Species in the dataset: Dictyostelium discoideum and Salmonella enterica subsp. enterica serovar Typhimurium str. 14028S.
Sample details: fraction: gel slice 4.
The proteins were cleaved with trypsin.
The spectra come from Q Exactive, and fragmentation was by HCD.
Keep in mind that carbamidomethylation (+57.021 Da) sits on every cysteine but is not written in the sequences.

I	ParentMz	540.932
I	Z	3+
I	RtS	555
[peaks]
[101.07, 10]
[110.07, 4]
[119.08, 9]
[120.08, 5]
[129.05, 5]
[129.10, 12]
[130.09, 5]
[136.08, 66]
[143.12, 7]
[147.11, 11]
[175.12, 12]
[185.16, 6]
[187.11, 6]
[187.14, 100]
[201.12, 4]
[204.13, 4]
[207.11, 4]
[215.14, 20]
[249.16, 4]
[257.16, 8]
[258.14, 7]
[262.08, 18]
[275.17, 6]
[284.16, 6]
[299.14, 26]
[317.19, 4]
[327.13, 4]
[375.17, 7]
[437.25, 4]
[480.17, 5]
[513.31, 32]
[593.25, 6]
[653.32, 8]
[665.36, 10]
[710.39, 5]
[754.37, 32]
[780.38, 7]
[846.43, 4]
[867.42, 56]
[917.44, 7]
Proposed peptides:
* TCLVANTSNM(+15.99)PVAAR 90%
PTMs: oxidation on M10
Molecular formula: C65H113N21O23S2
Monoisotopic mass: 1619.7760 Da
Explained intensity: 15%
Cleavages seen: 5 of 14
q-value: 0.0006
Source protein: V-type proton ATPase catalytic subunit A (vatA, P54647)
Protein positions: 310-324
Species: Dictyostelium discoideum
Precursor neutral mass: 1619.774 Da
Peak identities: y1 = 175.12, y3 = 317.19, y5 = 513.31, y5(2+) = 257.16, b2 = 262.08, b3 = 375.17, y7-CH4SO = 710.39